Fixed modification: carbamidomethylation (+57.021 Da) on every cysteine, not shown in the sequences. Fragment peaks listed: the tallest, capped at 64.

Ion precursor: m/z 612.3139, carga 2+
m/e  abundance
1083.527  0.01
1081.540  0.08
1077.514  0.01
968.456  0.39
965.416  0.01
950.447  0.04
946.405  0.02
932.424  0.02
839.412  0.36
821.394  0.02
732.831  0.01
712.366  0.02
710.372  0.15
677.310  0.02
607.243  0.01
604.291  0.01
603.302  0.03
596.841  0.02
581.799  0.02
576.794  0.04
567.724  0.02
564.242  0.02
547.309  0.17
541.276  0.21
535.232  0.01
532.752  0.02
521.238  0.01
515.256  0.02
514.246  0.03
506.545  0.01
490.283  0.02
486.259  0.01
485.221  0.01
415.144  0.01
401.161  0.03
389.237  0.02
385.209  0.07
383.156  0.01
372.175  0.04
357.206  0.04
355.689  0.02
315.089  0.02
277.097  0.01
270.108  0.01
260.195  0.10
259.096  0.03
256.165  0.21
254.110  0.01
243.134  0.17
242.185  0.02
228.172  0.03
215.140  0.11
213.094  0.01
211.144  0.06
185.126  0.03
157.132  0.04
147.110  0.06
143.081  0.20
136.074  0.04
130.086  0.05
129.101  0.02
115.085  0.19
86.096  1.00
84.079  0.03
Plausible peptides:
#1 AAIEEYGTELK, high
Precursor error: +4.2 ppm
Explained intensity: 89%
Bond coverage: 10 of 10
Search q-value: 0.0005
Protein's organism: Haloferax mediterranei
Matched peaks:
147.11: y1
260.20: y2
389.24: y3
490.28: y4
547.31: y5
710.37: y6
355.69: y6^2+
839.41: y7
968.46: y8
1081.54: y9
541.28: y9^2+
576.79: y10^2+
143.08: b2
256.17: b3
385.21: b4
514.25: b5
677.31: b6
1077.51: b10
129.10: y1-H2O
130.09: y1-NH3
242.19: y2-H2O
821.39: y7-H2O
950.45: y8-H2O
532.75: y9-NH3^2+
946.41: b9-H2O
115.09: a2
228.17: a3
486.26: a5
603.30: precursor-H2O^2+
157.13: int. AI-CO
185.13: int. AI
215.14: int. IE-CO
243.13: int. IE
372.18: int. IEE
84.08: immonium K-NH3
86.10: immonium L/I
136.07: immonium Y

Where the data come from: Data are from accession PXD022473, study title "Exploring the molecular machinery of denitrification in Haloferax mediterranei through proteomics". Derived from Haloferax mediterranei ATCC 33500. Recorded for this sample: strain: R-4 (ATCC 33500); material: membrane fraction (detergent micelles); genotype: wild type; treatment: anaerobic with 50 mM nitrate (denitrifying); time: 6 days anaerobic incubation; medium: 20% salt water with 0.5% yeast extract; extract: Triton X-100 solubilised membrane proteins; method: reversed-phase peptide LC, positive ESI QTOF, Auto MS/MS. Proteolytic enzyme: trypsin. Fragmentation was carried out by CID.